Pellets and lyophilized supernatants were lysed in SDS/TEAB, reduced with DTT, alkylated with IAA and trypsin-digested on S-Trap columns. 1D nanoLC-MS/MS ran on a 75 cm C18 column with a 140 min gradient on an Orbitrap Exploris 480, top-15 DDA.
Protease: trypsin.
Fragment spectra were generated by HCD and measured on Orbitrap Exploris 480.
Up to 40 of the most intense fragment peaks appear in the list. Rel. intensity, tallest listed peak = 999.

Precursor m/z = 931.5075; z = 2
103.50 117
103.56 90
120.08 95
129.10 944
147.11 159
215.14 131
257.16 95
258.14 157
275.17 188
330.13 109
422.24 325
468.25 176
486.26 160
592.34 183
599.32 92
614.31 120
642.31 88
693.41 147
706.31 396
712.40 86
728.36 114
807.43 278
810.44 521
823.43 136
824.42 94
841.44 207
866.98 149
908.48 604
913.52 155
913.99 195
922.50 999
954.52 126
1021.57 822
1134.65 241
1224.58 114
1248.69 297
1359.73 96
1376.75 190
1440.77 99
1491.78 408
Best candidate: ELKDQNILTNTGLFQK
ID confidence: 0.99
Runners-up: none
Mods: none
Matched intensity: 84%
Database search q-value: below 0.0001
Neutral mass: 1861.000 Da
Order not fixed by the main ion series: N10-T11, G12-L13
Peak annotations: imm F at 120.08; y1-H2O at 129.10; y1 at 147.11; a2 at 215.14; y2-H2O at 257.16; y2-NH3 at 258.14; y2 at 275.17; y3 at 422.24; b4-H2O at 468.25; b4 at 486.26; y5 at 592.34; b5 at 614.31; b6 at 728.36; y7 at 807.43; y14^2+ at 810.44; b7-H2O at 823.43; b7-NH3 at 824.42; b7 at 841.44; y15^2+ at 866.98; y8 at 908.48; prec-H2O^2+ at 922.50; b8 at 954.52; y9 at 1021.57; y10 at 1134.65; y11 at 1248.69; y12-NH3 at 1359.73; y12 at 1376.75; b13 at 1440.77; y13 at 1491.78